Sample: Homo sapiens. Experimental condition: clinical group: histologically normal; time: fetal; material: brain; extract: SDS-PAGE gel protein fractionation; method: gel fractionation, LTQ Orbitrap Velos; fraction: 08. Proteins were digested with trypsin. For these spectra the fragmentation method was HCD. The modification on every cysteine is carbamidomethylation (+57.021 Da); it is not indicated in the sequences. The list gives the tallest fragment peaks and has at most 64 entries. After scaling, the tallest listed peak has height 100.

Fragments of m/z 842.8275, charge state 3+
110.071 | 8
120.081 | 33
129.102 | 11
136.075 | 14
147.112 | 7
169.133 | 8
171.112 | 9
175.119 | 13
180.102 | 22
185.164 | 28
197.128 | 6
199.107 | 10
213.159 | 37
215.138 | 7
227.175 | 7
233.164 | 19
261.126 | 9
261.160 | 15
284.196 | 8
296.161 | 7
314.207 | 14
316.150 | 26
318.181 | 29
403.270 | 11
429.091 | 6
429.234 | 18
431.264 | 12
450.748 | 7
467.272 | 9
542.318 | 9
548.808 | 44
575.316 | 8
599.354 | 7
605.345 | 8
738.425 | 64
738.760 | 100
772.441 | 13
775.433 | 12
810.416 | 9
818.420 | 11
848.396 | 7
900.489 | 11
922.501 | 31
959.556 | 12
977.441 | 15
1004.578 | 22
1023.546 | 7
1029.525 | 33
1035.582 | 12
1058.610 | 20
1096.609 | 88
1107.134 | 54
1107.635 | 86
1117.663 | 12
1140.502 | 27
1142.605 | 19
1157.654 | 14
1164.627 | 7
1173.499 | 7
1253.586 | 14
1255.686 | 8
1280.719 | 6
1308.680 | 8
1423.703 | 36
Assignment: VITPPTPISVGLAAIPVTHSLSLSR
Certainty: 90%
Close rivals: nothing close
Mods: none; Theoretical neutral mass: 2525.4581 Da; Matched intensity: 50%; Species: Homo sapiens; Neutral mass: 2525.461 Da; Residues the ladder does not order: V1-I2, P5-T6, P7-A13, P16-V17, T18-S24
What each peak is: [(110.071, "immonium H"), (175.119, "y1"), (185.164, "a2"), (213.159, "b2"), (296.161, "internal TPP"), (314.207, "b3"), (450.748, "y8^2"), (548.808, "y10^2"), (605.345, "y11^2"), (738.425, "y22^3"), (738.760, "y22^3+i"), (900.489, "y8"), (959.556, "y19^2"), (1058.610, "y21^2"), (1096.609, "y10"), (1107.134, "y22^2"), (1107.635, "y22^2+i"), (1157.654, "y23^2"), (1280.719, "y12")]